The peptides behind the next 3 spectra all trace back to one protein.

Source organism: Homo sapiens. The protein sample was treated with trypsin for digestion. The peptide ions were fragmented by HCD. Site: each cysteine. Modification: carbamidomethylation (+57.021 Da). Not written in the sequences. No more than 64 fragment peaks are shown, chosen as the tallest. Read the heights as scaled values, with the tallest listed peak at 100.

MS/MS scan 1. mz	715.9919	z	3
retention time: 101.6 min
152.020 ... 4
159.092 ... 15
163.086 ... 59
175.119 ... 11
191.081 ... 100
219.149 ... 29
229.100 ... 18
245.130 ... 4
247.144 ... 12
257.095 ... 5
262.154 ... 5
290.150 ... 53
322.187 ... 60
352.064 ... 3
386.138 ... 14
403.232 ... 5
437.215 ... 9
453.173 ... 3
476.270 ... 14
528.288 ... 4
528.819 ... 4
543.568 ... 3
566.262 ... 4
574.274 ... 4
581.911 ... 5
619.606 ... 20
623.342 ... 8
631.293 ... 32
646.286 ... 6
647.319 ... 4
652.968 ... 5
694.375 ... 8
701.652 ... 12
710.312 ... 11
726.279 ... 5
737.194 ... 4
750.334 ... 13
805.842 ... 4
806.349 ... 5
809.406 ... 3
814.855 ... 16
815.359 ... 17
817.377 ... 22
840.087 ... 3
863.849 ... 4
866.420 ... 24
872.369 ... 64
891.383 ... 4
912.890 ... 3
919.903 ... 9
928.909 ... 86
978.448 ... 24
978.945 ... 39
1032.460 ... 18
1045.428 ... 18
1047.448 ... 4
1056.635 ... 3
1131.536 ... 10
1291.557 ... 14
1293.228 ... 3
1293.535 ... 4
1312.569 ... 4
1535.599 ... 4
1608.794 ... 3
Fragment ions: [(175.119, "y1"), (322.187, "y2"), (437.215, "y3"), (574.274, "y4"), (631.293, "y5"), (817.377, "y6"), (1032.460, "y8"), (1131.536, "y9"), (1291.557, "y10"), (646.286, "y10²⁺"), (750.334, "y12²⁺"), (814.855, "y13²⁺"), (872.369, "y14²⁺"), (581.911, "y14³⁺"), (928.909, "y15²⁺"), (619.606, "y15³⁺"), (978.448, "y16²⁺"), (191.081, "b1"), (290.150, "b2"), (403.232, "b3"), (912.890, "b15²⁺"), (805.842, "y13-H2O²⁺"), (806.349, "y13-NH3²⁺"), (863.849, "y14-NH3²⁺"), (919.903, "y15-H2O²⁺"), (1312.569, "b11-NH3"), (163.086, "a1"), (262.154, "a2"), (710.312, "precursor-NH3³⁺"), (453.173, "int. DEAH"), (159.092, "W immonium"), (815.359, "y13²⁺ M+1"), (978.945, "y16²⁺ M+1")]
Proposed sequence: [+43.0058]-FVIDEAHCVSQWGHDFR, 99%

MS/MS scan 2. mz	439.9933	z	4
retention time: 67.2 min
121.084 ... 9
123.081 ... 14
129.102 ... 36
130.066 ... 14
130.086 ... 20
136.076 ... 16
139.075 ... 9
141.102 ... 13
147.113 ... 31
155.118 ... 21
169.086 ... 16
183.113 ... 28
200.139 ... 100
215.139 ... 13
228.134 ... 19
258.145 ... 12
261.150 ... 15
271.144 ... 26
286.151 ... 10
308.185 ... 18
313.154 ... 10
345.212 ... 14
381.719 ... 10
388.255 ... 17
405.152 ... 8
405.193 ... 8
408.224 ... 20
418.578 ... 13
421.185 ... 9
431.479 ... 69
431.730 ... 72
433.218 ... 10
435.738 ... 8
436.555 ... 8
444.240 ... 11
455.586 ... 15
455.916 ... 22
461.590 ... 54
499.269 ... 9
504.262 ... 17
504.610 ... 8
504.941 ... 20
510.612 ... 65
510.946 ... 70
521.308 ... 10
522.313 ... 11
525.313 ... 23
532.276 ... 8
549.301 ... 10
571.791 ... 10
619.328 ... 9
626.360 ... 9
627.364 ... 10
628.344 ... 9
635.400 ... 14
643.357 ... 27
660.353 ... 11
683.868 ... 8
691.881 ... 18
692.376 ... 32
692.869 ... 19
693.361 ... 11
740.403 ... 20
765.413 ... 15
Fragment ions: [(147.113, "y1"), (388.255, "y3"), (525.313, "y4"), (626.360, "y5"), (740.403, "y6"), (444.240, "y7²⁺"), (549.301, "y9²⁺"), (627.364, "y10²⁺"), (418.578, "y10³⁺"), (691.881, "y11²⁺"), (461.590, "y11³⁺"), (765.413, "y12²⁺"), (510.612, "y12³⁺"), (228.134, "b2"), (660.353, "b5"), (129.102, "y1-H2O"), (130.086, "y1-NH3"), (258.145, "y2-NH3"), (200.139, "a2"), (433.218, "int. FER"), (510.946, "y12³⁺ M+1")]
Proposed sequence: NLFERPLFNTHLQK, 99%

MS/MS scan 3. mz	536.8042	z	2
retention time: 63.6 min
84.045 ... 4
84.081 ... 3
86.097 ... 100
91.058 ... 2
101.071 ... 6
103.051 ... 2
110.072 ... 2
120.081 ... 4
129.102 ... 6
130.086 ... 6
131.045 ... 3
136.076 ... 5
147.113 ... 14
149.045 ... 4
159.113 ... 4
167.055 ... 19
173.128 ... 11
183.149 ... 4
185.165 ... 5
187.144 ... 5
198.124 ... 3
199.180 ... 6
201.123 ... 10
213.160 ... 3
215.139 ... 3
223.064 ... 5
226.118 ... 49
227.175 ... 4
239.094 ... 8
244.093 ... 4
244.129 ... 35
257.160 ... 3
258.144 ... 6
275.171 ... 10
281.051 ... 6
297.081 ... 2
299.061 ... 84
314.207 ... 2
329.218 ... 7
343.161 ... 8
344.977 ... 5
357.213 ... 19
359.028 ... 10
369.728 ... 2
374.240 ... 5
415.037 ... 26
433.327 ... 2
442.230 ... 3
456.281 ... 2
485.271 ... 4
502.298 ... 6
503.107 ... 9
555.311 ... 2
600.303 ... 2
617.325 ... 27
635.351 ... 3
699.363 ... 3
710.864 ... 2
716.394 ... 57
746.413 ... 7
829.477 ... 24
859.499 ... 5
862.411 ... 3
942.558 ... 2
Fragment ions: [(147.113, "y1"), (275.171, "y2"), (374.240, "y3"), (502.298, "y4"), (617.325, "y5"), (716.394, "y6"), (829.477, "y7"), (942.558, "y8"), (131.045, "b1"), (244.129, "b2"), (357.213, "b3"), (456.281, "b4"), (699.363, "b6"), (129.102, "y1-H2O"), (130.086, "y1-NH3"), (257.160, "y2-H2O"), (258.144, "y2-NH3"), (485.271, "y4-NH3"), (600.303, "y5-NH3"), (226.118, "b2-H2O"), (103.051, "a1"), (329.218, "a3"), (185.165, "int. IV-CO"), (199.180, "int. LI-CO"), (213.160, "int. IV"), (227.175, "int. LI"), (244.093, "int. DQ"), (343.161, "int. VDQ"), (442.230, "int. VDQV"), (84.045, "Q-NH3 immonium"), (84.081, "K-NH3 immonium"), (86.097, "L/I immonium"), (101.071, "Q immonium")]
Proposed sequence: [+43.0058]-SLIVDQVQK, 99%

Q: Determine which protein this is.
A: RecQ-like DNA helicase BLM (BLM, P54132).

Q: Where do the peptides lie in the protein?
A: NLFERPLFNTHLQK (485-498), SLIVDQVQK (718-726), FVIDEAHCVSQWGHDFR (792-808).

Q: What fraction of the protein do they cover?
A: 3% of the sequence (40 out of 1417 residues).